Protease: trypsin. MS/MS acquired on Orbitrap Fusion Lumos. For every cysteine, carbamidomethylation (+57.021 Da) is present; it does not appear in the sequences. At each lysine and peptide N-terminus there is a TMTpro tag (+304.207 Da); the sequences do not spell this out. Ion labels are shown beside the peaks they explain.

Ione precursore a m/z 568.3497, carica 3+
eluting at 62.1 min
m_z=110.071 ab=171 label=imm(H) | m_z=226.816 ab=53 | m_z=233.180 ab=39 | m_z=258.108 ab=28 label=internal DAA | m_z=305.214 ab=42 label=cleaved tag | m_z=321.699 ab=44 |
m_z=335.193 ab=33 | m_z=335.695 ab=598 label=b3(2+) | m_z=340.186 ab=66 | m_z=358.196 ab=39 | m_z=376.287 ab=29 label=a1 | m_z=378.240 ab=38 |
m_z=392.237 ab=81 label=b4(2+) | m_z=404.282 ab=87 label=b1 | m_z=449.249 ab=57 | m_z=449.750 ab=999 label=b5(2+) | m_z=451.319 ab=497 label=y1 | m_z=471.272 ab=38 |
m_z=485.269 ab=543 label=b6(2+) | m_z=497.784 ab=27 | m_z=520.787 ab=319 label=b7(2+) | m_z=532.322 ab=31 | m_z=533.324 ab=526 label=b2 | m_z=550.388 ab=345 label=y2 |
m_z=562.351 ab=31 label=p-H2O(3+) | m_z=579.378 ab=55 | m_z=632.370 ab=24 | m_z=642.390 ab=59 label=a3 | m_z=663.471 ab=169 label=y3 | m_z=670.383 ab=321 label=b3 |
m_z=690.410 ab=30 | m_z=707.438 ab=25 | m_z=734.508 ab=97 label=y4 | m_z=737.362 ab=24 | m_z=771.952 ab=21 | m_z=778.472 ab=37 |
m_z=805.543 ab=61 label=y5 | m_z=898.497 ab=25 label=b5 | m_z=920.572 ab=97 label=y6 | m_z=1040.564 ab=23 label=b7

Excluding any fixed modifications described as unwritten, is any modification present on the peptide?
No, none to report.

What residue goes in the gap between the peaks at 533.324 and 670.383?
Between the peaks lies a gap of 137.059, matching histidine (H), for which the residue mass is 137.059.

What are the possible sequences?
VEHIDAALVK, near certain, 99%

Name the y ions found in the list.
y1, y2, y3, y4, y5 and y6.

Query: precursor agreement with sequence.
The theoretical m/z is 568.3498, which gives an error of -0.1 ppm.

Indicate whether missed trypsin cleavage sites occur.
None present.